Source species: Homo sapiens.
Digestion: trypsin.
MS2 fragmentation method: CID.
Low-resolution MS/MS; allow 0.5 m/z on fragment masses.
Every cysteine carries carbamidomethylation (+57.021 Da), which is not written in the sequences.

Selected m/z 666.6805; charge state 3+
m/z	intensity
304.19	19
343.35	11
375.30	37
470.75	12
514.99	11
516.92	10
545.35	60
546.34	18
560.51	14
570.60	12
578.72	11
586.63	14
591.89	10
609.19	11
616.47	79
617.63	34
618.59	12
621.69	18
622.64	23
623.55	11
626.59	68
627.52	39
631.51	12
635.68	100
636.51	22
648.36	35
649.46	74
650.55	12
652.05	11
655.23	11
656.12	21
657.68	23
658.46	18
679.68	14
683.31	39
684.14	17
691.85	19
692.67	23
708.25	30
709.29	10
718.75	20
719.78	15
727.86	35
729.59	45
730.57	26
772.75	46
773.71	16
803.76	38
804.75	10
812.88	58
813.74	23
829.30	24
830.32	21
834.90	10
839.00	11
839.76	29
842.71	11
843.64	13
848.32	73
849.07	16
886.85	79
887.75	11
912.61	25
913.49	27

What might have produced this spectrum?
SHDTTSNTLAQLLAK(ac)AER, probability 0.90

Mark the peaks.
304.19 is y2, 375.30 is y3, 514.99 is b10^2, 545.35 is y4, 546.34 is y4 isotope, 616.47 is y5, 617.63 is y5 isotope, 635.68 is b12^2, 691.85 is b13^2, 727.86 is b14^2, 729.59 is y6, 730.57 is y6 isotope, 812.88 is b15^2, 842.71 is y7, 848.32 is b16^2, 912.61 is b17^2

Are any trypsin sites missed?
No.

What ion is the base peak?
The peak at m/z 635.68 belongs to b12^2, i.e. the first 12 residues (SHDTTSNTLAQL), charge 2+.

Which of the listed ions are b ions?
b10, b12, b13, b14, b15, b16 and b17.

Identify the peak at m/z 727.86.
The annotation at m/z 727.86 is b14^2, which stands for the first 14 residues (SHDTTSNTLAQLLA), charge 2+.